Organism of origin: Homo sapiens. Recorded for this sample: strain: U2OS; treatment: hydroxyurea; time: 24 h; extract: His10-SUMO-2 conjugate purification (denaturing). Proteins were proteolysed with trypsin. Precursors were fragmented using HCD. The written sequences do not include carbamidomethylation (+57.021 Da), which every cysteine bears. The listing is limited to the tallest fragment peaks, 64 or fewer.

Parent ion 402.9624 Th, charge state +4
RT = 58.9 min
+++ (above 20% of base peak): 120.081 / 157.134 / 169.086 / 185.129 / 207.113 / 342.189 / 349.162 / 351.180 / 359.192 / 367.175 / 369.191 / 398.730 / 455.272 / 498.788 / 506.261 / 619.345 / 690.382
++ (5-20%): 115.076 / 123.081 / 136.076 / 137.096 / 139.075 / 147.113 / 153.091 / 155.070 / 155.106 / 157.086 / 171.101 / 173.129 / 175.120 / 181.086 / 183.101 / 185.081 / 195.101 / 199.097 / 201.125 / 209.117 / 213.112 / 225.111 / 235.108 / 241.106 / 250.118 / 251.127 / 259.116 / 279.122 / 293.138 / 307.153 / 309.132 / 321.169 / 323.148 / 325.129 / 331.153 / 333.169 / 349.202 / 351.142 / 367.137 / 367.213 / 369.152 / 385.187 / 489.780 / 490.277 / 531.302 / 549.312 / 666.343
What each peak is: imm(F) at 120.081, imm(Y) at 136.076, y1 at 175.120, a2 at 207.113, b2 at 235.108, y5(2+) at 342.189, y6(2+) at 398.730, y7(2+) at 455.272, y8-H2O(2+) at 489.780, y8-NH3(2+) at 490.277, y8(2+) at 498.788, y9(2+) at 549.312, y5-NH3 at 666.343
Candidate: SFNYTSLLSQHRR
Confidence: 99%
Elemental formula: C70H109N23O21; Theoretical neutral mass: 1607.8168 Da; Precursor mass error: +2.3 ppm; Bond coverage: 7 of 12; Precursor neutral mass: 1607.820 Da